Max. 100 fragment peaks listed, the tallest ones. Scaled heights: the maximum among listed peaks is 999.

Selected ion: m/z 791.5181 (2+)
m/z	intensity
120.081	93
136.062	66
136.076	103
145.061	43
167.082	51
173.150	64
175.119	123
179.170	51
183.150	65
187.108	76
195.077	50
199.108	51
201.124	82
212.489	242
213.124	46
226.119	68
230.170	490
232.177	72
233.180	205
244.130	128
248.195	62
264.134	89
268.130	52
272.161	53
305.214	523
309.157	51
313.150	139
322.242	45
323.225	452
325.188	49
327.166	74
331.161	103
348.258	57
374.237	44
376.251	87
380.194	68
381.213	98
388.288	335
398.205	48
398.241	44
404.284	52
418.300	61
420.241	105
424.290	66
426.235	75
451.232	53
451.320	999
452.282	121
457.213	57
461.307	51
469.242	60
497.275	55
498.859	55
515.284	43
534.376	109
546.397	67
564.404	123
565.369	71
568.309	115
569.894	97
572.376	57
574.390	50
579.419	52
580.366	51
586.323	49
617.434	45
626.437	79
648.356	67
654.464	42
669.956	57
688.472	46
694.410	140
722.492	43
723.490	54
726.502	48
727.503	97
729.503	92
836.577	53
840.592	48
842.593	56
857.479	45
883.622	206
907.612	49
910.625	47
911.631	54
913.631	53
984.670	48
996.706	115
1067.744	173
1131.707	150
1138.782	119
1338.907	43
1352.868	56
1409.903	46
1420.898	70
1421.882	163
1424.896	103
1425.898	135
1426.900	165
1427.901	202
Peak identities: 145.061 -> b2, 226.119 -> b3-H2O, 244.130 -> b3, 272.161 -> internal SLA, 305.214 -> cleaved tag, 313.150 -> b4-H2O, 331.161 -> b4, 426.235 -> b5-H2O, 451.320 -> y1, 497.275 -> b6-H2O, 515.284 -> b6, 568.309 -> b7-H2O, 569.894 -> y5++, 586.323 -> b7, 617.434 -> internal ALK(+304.21), 626.437 -> y6++, 669.956 -> y7++, 688.472 -> internal AALK(+304.21), 883.622 -> y2, 996.706 -> y3, 1067.744 -> y4, 1131.707 -> b9, 1138.782 -> y5, 1338.907 -> y7
Proposed sequence: SGVSLAALK(+304.21)K(+304.21), probable, 90%
PTMs: a TMTpro tag on K9 and a TMTpro tag on K10; Theoretical neutral mass: 1581.0111 Da; Mass error: +6.7 ppm; Share of listed intensity explained: 34%

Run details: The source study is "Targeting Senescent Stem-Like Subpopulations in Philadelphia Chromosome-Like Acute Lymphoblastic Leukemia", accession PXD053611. Organism: Mus musculus. The sample: run type: fraction series; material: leukemia cells from xenograft; health: CRLF2-rearranged Ph-like B-cell acute lymphoblastic leukemia; treatment: ruxolitinib in vivo; extract: TiO2 phosphopeptide enrichment; mixed channels: ruxolitinib 0, 3, 7, 28, 56 days in two xenograft models; fraction: 18. Enzyme used for proteolysis: trypsin. How were the spectra acquired? On Q Exactive HF, using HCD.